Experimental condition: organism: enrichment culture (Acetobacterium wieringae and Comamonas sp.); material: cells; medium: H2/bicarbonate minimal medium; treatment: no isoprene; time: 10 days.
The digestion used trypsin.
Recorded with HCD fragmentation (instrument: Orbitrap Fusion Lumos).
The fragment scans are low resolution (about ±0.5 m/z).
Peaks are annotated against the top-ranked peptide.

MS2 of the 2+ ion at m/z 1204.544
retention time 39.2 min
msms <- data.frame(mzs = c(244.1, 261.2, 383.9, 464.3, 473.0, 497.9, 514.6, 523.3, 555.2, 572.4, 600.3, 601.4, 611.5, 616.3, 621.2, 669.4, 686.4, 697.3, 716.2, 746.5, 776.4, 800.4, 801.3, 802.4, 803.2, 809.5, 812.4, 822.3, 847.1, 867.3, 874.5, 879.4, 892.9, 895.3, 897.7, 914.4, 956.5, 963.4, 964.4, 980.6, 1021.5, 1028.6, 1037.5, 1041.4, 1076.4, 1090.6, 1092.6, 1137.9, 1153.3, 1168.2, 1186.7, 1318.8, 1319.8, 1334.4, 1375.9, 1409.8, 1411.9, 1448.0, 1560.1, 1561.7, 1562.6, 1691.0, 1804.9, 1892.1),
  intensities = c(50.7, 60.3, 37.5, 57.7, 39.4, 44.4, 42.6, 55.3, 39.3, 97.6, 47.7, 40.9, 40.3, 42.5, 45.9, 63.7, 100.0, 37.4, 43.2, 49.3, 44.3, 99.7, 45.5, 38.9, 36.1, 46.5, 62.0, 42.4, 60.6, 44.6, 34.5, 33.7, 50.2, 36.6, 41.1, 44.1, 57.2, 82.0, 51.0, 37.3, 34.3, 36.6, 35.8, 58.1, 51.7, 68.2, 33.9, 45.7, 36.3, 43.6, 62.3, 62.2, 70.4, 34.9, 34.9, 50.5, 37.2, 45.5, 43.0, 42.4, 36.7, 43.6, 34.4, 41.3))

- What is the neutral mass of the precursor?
  Neutral mass: 2407.073 Da; formula: (m/z − 1.00728) × 2.

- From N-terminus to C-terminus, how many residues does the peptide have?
  The peptide is 20 residues long.

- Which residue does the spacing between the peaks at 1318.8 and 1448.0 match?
  The difference is 129.2, which corresponds to glutamate (E), residue mass 129.0.

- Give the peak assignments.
  y2+ (261.2) | y4+ (523.3) | y5+ (686.4) | y6+ (800.4) | y7+ (963.4) | y8+ (1076.4) | y10+ (1318.8) | y11+ (1448.0) | y12+ (1561.7) | y13+ (1691.0) | b10+ (1090.6) | y6+ isotope (801.3) | y7+ isotope (964.4) | y12+ isotope (1562.6)

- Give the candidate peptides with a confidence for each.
  NSNDSSLENELELYNYYVNK
Confidence: 99%